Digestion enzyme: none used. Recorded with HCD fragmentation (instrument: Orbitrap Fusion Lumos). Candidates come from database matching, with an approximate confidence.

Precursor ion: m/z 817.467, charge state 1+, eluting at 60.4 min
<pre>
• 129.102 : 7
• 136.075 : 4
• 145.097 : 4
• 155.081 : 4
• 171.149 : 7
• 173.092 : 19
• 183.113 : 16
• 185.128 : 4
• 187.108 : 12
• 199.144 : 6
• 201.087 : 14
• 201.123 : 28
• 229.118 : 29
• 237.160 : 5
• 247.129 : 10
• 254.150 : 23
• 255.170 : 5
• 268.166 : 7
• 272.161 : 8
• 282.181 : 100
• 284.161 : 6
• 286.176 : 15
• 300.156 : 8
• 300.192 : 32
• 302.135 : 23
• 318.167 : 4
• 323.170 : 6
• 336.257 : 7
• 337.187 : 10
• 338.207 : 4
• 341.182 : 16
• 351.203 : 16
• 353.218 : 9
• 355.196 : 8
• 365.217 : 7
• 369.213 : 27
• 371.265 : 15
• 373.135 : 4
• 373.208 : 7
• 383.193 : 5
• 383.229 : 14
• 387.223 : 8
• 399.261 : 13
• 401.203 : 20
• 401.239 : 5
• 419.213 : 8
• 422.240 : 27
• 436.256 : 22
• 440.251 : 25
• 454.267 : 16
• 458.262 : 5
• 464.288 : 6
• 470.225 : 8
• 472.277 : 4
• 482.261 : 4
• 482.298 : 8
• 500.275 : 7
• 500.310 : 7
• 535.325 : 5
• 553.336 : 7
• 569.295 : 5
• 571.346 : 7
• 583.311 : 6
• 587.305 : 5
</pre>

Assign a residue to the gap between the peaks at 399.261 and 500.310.
The gap is 101.049, which matches threonine (T), residue mass 101.048.

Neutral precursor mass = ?
816.460 Da = 1 × (m/z − 1.00728).

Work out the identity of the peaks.
247.13,y(2)
318.17,y(3)
419.21,y(4)
201.12,b(2)
300.19,b(3)
399.26,b(4)
500.31,b(5)
571.35,b(6)
229.12,y(2)-H2O
300.16,y(3)-H2O
401.20,y(4)-H2O
500.28,y(5)-H2O
482.30,b(5)-H2O
553.34,b(6)-H2O
371.27,a(4)

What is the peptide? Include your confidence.
1. ISVVTAEV: 0.99

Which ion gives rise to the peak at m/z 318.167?
That peak, m/z 318.167, is y(3): the last 3 residues (AEV), charge 1+.

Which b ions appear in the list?
b2, b3, b4, b5 and b6.

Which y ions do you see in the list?
y2, y3 and y4.

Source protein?
Tyrosine-protein kinase Mer (MERTK, Q12866), residues 912 to 919.